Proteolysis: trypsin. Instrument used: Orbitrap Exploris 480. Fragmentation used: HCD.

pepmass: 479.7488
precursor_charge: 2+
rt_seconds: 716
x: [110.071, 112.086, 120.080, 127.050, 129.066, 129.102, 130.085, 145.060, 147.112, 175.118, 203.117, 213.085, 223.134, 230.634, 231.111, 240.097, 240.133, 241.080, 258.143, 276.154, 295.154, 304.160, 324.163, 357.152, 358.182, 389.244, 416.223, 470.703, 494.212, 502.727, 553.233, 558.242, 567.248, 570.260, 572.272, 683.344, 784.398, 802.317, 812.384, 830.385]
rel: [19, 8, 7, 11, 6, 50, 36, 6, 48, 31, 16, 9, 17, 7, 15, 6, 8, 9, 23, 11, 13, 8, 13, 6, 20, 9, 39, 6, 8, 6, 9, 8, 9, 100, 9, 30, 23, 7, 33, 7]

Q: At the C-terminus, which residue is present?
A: Lysine, symbol K.

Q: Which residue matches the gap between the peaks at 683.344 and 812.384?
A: Delta = 129.040; match: glutamate (E) (residue mass 129.043).

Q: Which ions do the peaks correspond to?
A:
Imm-R-NH3: 112.086
y1-H2O: 129.102
y1-NH3: 130.085
y1: 147.112
int PD: 213.085
y2-H2O: 258.143
y2: 276.154
b3: 358.182
b5-NH3: 553.233
b5: 570.260
b6: 683.344
b7: 812.384

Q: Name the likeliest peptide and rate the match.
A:
1. RSNPDLEK, secure, 99%

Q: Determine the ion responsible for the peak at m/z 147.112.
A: The peak at m/z 147.112 is the ion y1, which here means the last residue (K), charge 1+.

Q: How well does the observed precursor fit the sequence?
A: Error -5.1 ppm vs. calculated m/z 479.7513.

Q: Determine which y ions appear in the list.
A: y1 and y2.